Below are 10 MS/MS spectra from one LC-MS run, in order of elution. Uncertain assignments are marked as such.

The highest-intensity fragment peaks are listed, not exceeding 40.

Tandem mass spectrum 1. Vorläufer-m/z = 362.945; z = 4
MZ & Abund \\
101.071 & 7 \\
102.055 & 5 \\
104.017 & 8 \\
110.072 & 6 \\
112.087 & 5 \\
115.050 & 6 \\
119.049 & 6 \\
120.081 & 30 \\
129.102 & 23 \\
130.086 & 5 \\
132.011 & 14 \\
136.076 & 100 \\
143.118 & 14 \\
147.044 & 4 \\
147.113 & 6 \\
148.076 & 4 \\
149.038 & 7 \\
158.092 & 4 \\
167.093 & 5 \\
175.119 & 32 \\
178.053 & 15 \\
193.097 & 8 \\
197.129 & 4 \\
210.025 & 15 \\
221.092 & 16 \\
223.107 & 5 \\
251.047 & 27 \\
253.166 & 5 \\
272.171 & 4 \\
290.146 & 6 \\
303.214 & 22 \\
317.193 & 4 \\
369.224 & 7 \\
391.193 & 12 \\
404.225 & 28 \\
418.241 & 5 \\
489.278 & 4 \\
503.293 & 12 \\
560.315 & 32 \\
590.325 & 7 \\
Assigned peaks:
175.119: y1 +R
303.214: y2 +K
418.241: y3 +D
489.278: y4 +A
590.325: y5 +T
115.050: b2 +GG
158.092: y1-NH3
101.071: imm(Q)
112.087: imm(R-NH3)
136.076: imm(Y)
Ranked matches:
1) GGIRPSYQTADKR (confidence 95%)
Residues whose order the peaks leave open: I3-Q8

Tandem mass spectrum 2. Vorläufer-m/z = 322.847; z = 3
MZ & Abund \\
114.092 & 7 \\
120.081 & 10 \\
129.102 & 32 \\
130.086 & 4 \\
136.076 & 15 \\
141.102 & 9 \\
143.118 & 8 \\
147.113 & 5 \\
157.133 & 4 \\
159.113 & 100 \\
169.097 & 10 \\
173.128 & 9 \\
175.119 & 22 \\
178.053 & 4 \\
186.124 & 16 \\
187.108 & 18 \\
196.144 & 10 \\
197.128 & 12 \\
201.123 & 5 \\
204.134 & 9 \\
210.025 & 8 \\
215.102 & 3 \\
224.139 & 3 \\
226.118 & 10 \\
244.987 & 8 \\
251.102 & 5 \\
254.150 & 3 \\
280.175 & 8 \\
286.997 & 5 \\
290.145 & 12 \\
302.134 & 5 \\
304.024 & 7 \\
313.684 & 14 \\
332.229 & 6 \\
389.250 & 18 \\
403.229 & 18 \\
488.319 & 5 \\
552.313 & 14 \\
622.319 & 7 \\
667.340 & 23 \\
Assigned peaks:
175.119: y1 +R
290.145: y2 +D
667.340: y5 +YLT
201.123: b2 +LS
173.128: a2
136.076: imm(Y)
Ranked matches:
1) LSVYLTDR (confidence 70%)

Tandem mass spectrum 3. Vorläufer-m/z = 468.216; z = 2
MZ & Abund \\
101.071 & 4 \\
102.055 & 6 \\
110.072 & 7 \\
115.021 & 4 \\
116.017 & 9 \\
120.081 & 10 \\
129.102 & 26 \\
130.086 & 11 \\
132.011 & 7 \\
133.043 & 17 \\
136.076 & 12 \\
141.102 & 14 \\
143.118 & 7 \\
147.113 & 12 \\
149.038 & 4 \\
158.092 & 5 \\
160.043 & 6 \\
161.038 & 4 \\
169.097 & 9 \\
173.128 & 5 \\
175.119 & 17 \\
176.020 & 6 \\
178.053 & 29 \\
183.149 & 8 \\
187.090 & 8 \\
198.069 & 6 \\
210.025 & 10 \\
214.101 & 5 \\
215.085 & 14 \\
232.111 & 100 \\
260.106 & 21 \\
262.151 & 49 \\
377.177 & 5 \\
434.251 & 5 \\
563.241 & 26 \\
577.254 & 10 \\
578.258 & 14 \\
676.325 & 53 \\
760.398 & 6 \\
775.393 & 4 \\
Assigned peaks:
175.119: y1 +R
262.151: y2 +S
377.177: y3 +D
563.241: y5 +GE
676.325: y6 +L
775.393: y7 +V
260.106: b2 +C[+57.0215]V
158.092: y1-NH3
133.043: a1
232.111: a2
102.055: imm(E)
Ranked matches:
1) C[+57.0215]VLGEDSR (confidence 85%)
2) C[+57.0215]VLDADSR (confidence 5%)
The evidence is split between these peptides.
Residues whose order the peaks leave open: G4-E5

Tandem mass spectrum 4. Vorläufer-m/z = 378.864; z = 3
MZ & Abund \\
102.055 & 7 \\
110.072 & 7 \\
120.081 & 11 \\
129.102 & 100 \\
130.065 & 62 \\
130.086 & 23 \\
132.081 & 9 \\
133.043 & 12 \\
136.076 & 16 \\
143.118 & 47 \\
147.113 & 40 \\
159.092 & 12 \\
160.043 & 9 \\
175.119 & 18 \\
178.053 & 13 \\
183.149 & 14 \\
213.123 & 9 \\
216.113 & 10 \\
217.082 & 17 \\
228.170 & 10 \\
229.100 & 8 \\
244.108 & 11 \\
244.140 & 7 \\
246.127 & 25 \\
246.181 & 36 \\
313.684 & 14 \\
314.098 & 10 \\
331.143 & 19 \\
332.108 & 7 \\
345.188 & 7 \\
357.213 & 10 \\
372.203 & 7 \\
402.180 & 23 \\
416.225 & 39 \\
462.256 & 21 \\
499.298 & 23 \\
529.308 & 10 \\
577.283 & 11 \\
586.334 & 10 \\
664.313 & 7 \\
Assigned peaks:
147.113: y1 +K
246.181: y2 +V
462.256: y4 +SE
577.283: y5 +D
664.313: y6 +S
228.170: b2 +VK
129.102: y1-H2O
130.086: y1-NH3
357.213: y3-H2O
314.098: int(DSE-H2O)
331.143: int(GWS)
332.108: int(DSE)
372.203: int(KGW)
102.055: imm(E)
159.092: imm(W)
Ranked matches:
1) VKGWSDSEVK (confidence 98%)
Residues whose order the peaks leave open: V1-K2, G3-W4, S7-E8

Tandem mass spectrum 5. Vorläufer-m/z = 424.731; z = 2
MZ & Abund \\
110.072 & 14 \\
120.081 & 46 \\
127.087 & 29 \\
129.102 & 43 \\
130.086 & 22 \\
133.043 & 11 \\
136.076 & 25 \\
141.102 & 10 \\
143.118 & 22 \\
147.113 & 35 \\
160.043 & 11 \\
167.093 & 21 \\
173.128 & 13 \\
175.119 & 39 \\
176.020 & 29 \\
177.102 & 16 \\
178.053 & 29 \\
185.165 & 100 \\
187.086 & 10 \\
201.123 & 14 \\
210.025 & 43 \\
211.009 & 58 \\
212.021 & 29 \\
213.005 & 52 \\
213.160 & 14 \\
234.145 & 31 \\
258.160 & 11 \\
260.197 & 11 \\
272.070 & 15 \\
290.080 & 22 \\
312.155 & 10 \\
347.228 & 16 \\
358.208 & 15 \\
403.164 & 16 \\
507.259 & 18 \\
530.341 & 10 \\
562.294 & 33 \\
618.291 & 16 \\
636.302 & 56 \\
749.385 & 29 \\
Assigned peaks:
147.113: y1 +K
234.145: y2 +S
347.228: y3 +L
507.259: y4 +C[+57.0215]
636.302: y5 +E
749.385: y6 +I
213.160: b2 +VI
129.102: y1-H2O
130.086: y1-NH3
618.291: y5-H2O
185.165: a2
403.164: int(IEC[+57.0215])
133.043: imm(C(cam))
Ranked matches:
1) VIEC[+57.0215]LSK (confidence 95%)
Residues whose order the peaks leave open: none

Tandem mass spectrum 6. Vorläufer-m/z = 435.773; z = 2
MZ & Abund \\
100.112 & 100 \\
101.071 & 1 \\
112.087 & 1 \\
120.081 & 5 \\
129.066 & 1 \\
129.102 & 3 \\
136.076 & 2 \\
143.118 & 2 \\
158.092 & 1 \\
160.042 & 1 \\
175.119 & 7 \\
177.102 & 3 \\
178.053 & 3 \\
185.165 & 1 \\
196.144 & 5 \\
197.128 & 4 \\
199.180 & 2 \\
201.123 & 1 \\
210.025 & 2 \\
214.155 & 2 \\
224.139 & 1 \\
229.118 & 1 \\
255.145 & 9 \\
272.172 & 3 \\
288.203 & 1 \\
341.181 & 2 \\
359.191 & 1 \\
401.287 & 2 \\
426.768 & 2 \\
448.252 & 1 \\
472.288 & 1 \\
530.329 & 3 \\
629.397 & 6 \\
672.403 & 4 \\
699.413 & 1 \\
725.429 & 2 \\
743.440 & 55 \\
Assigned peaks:
175.119: y1 +R
288.203: y2 +L
401.287: y3 +L
530.329: y4 +E
629.397: y5 +V
158.092: y1-NH3
224.139: b2-H2O
101.071: a1
214.155: a2
426.768: precursor-H2O(2+)
112.087: imm(R-NH3)
Ranked matches:
1) QIVELLR (confidence 90%)
Residues whose order the peaks leave open: Q1-I2

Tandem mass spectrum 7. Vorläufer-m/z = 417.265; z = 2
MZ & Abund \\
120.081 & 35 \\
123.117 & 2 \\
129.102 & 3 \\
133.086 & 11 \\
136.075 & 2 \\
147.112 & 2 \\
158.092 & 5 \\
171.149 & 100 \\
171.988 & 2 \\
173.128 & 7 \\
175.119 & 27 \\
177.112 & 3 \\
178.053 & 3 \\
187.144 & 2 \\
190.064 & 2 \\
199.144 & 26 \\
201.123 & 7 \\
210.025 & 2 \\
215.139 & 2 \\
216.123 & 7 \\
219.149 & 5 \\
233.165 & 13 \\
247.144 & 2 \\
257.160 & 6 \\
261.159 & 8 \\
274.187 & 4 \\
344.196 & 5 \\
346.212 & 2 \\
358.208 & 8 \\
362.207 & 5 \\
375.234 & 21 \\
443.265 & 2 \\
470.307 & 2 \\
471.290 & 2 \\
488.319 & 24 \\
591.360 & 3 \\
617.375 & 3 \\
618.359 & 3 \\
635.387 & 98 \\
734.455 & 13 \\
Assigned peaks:
175.119: y1 +R
274.187: y2 +V
375.234: y3 +T
488.319: y4 +L
635.387: y5 +F
734.455: y6 +V
199.144: b2 +VV
346.212: b3 +F
158.092: y1-NH3
257.160: y2-NH3
358.208: y3-NH3
470.307: y4-H2O
471.290: y4-NH3
617.375: y5-H2O
618.359: y5-NH3
171.149: a2
173.128: int(TV-CO)
187.144: int(LT-CO)
201.123: int(TV)
215.139: int(LT)
219.149: int(VF-CO)
233.165: int(FL-CO)
247.144: int(VF)
261.159: int(FL)
344.196: int(FLT-H2O)
362.207: int(FLT)
120.081: imm(F)
Ranked matches:
1) VVFLTVR (confidence 95%)
Residues whose order the peaks leave open: none

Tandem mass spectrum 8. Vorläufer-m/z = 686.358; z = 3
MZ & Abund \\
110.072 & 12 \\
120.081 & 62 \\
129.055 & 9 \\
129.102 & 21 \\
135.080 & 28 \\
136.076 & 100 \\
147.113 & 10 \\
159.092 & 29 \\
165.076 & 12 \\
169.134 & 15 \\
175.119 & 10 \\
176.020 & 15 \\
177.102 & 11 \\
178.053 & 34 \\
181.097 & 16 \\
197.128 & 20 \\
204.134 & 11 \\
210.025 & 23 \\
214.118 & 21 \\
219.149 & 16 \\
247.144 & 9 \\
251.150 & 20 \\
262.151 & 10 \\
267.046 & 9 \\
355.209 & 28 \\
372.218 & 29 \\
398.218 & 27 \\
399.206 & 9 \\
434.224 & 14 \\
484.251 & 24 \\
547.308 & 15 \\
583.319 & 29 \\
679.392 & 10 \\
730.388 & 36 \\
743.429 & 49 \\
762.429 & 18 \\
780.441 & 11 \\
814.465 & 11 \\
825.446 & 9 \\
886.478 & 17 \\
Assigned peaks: none made
Ranked matches: unidentified

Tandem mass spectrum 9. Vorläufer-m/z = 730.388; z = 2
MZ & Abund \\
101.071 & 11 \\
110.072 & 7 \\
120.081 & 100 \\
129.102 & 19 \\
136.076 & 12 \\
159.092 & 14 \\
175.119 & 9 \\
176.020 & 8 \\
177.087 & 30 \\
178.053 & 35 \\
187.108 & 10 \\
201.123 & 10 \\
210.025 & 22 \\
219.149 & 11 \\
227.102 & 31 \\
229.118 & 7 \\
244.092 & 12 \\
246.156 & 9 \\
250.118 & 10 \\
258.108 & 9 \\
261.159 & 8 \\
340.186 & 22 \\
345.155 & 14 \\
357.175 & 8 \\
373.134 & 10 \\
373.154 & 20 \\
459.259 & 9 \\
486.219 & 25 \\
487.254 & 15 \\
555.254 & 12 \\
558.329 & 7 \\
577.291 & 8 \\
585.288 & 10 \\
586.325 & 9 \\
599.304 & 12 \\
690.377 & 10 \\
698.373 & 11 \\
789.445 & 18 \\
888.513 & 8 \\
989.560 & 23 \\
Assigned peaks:
177.087: y2 +SA
229.118: b2 +ID
357.175: b3 +Q
486.219: b4 +E
599.304: b5 +I
698.373: b6 +V
201.123: a2
340.186: int(PEL)
373.134: int(DQE)
487.254: int(PELF)
586.325: int(PELFV)
101.071: imm(Q)
120.081: imm(F)
Ranked matches:
1) IDQEIVPELFVSA (confidence 80%)

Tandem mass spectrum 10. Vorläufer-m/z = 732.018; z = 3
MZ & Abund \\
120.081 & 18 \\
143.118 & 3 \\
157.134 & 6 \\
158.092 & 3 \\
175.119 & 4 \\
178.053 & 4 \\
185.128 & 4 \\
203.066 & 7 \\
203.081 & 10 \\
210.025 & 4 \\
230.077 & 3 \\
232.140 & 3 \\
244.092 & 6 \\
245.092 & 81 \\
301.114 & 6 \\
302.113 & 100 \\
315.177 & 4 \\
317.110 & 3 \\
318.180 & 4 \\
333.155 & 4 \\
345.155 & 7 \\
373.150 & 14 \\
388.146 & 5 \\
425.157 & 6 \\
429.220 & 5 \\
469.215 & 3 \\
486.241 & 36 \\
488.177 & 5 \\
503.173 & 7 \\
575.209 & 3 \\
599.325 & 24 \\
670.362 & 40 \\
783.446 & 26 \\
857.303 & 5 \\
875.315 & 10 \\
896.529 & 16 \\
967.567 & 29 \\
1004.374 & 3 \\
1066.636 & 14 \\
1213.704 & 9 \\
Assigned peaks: none made
Ranked matches: unassigned

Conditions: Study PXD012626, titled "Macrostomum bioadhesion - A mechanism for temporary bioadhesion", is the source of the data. The sample under study is from Macrostomum lignano. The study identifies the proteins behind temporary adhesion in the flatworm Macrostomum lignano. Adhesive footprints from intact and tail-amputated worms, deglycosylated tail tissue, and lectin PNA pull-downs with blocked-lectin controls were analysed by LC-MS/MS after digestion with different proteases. Sample details: strain: DV1; material: adhesive footprints. The protease used was trypsin. Measured on Q Exactive (HCD).